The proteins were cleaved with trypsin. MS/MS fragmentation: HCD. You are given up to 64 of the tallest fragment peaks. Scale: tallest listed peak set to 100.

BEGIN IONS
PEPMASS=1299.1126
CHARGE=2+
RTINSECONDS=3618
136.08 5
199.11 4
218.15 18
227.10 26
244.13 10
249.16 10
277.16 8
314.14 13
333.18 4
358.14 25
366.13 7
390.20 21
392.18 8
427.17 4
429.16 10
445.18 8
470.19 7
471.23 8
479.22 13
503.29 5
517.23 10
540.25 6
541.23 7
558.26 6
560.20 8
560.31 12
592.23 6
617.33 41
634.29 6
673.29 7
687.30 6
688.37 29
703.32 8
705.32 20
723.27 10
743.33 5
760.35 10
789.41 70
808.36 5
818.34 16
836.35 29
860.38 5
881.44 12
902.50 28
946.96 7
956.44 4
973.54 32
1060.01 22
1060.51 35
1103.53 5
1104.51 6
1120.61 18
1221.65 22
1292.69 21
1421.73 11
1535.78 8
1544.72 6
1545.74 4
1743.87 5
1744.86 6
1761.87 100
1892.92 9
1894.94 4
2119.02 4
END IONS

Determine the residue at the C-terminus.
K, lysine.

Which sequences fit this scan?
1. IYDSPEMPENEATFAITAGGIGDAK (0.99)

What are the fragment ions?
- y18, 1761.87
- y9, 789.41
- y7, 617.33
- y21^2 M+1, 1060.51
- y11, 973.54
- b7, 836.35
- y8, 688.37
- y10, 902.50
- int PE, 227.10
- int PEM, 358.14
- y21^2, 1060.01
- y13, 1221.65
- y4, 390.20
- y14, 1292.69
- b6, 705.32
- y2, 218.15
- y12, 1120.61
- b7-18, 818.34
- int SPE, 314.14
- b4, 479.22
- y6, 560.31
- y18^2, 881.44
- y15, 1421.73
- a2, 249.16
- int DSPE, 429.16
- y19, 1892.92
- b3, 392.18
- y16, 1535.78
- b2, 277.16
- int SPEM, 445.18
- y19^2, 946.96
- int PENEA, 541.23
- int YDS, 366.13
- int PENE, 470.19
- b5-18, 558.26
- b6-18, 687.30
- y18-17, 1744.86
- y22^2, 1103.53
- a7, 808.36
- immonium Y, 136.08
- y18-18, 1743.87
- y5, 503.29
- y21, 2119.02
- y3, 333.18
- int PE-28, 199.11

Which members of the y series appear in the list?
y2, y3, y4, y5, y6, y7, y8, y9, y10, y11, y12, y13, y14, y15, y16, y18, y19, y21 and y22.

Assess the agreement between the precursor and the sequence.
From the calculated m/z, 1299.1074, an error of +4.0 ppm follows.

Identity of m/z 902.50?
You are looking at y10 at m/z 902.50, which corresponds to the last 10 residues (ITAGGIGDAK), charge 1+.

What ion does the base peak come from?
The peak at m/z 1761.87 comes from y18, that is, the last 18 residues (PENEATFAITAGGIGDAK), charge 1+.